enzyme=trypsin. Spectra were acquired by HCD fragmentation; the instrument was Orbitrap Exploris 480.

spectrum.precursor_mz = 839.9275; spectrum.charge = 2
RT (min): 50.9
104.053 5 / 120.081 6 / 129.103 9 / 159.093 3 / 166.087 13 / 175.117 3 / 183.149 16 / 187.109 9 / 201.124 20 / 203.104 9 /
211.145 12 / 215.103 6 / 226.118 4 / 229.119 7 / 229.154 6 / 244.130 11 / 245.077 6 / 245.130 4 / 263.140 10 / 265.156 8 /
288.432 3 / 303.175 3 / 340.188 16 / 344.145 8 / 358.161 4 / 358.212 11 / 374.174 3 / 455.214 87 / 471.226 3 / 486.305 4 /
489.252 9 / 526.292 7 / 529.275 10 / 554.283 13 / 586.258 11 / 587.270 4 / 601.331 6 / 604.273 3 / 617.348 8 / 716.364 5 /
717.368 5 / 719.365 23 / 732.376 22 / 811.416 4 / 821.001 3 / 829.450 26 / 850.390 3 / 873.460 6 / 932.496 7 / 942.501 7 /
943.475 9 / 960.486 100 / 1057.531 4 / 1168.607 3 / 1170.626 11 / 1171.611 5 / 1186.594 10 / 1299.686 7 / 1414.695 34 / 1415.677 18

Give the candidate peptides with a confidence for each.
  DIDKPFLMPIEDVF | 0.99

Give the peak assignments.
166.087 y1 | 265.156 y2 | 719.365 y6 | 229.119 b2 | 344.145 b3 | 716.364 b6 | 829.450 b7 | 960.486 b8 | 1057.531 b9 | 529.275 b9^2 | 1170.626 b10 | 1414.695 b12 | 455.214 b4-17 | 201.124 a2 | 932.496 a8 | 183.149 PI-28 internal | 187.109 DV-28 internal | 211.145 PI internal | 215.103 DV internal | 244.130 DK internal | 245.077 ED internal | 245.130 PF internal | 340.188 PIE internal | 358.161 IED internal | 358.212 PFL internal | 471.226 MPIE internal | 489.252 PFLM internal | 554.283 PIEDV internal | 104.053 Imm-M | 120.081 Imm-F

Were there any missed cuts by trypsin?
No, none.

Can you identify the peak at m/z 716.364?
Peak at m/z 716.364, assigned b6: the first 6 residues (DIDKPF), charge 1+.

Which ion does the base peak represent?
The ion b8 accounts for m/z 960.486: the first 8 residues (DIDKPFLM), charge 1+.